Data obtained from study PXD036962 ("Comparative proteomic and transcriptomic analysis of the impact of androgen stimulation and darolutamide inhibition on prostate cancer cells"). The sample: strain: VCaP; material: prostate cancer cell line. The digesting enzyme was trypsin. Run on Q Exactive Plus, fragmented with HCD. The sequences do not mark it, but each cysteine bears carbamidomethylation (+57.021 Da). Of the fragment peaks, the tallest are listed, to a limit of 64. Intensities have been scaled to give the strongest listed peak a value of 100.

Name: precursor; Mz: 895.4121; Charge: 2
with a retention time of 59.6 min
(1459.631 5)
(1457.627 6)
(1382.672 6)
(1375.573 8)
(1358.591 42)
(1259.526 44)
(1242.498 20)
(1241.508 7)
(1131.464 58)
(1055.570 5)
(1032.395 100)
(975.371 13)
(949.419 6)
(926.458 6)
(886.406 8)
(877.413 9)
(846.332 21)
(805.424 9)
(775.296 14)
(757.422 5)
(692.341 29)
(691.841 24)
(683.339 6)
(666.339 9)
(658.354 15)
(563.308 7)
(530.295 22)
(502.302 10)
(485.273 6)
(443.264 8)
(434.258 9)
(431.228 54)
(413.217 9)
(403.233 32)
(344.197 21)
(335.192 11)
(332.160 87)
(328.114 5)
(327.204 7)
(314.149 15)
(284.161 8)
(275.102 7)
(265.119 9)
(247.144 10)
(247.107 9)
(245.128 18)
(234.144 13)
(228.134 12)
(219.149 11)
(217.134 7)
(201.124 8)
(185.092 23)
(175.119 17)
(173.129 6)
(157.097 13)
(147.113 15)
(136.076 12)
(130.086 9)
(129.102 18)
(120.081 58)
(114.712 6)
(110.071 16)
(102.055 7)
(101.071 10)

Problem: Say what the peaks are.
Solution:
147.113  y1 +K
234.144  y2 +S
335.192  y3 +T
434.258  y4 +V
563.308  y5 +E
692.341  y6 +E
805.424  y7 +I
1055.570  y9 +HL
1382.672  y12 +PDD
691.841  y12^2
129.102  y1-H2O
130.086  y1-NH3
275.102  b2-H2O
102.055  a1
265.119  a2
886.406  prec-H2O^2
110.071  Imm-H
136.076  Imm-Y

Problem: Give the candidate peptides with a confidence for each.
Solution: EYDPDDHLIEEVTSK (0.99)